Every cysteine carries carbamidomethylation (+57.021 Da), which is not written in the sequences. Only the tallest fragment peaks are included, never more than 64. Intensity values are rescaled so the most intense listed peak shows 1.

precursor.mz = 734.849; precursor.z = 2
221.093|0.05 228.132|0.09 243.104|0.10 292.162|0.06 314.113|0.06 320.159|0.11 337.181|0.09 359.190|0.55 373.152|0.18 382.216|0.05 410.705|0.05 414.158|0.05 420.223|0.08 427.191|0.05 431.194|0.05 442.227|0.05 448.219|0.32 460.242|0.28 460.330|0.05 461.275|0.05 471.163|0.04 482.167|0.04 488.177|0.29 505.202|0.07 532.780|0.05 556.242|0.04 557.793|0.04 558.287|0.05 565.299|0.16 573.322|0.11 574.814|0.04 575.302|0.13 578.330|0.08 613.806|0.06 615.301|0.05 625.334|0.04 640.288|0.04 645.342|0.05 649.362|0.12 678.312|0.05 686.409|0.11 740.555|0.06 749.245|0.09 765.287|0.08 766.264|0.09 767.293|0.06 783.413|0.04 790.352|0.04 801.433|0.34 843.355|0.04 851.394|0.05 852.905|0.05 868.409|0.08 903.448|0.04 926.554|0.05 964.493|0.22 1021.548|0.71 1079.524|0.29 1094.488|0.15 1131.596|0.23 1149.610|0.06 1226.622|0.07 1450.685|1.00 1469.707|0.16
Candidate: QNFDYDLLTPDK
Chance of being right: 0.99
Formula: C66H97N15O23
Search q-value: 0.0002
Source protein: DUF4139 domain-containing protein (CCNA_01090, A0A0H3C8L8)
Location: 79-90
Peptide ends: one end was not made by the enzyme
Order not fixed by the main ion series: Q1-N2, P10-K12
Ions assigned:
359.190 → y3
801.433 → y7
1079.524 → y9
488.177 → b4-NH3
460.242 → y4
964.493 → y8
373.152 → b3-NH3
573.322 → y5
686.409 → y6
766.264 → b6-NH3
765.287 → b6-H2O
505.202 → b4
613.806 → y10^2+
442.227 → y4-H2O
783.413 → y7-H2O

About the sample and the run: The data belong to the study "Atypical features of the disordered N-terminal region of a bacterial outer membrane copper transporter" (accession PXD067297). The sample material stems from Caulobacter vibrioides NA1000. Recorded for this sample: strain: NA1000; medium: PYE. Digestion of the proteins employed trypsin. Acquisition was done on timsTOF Pro.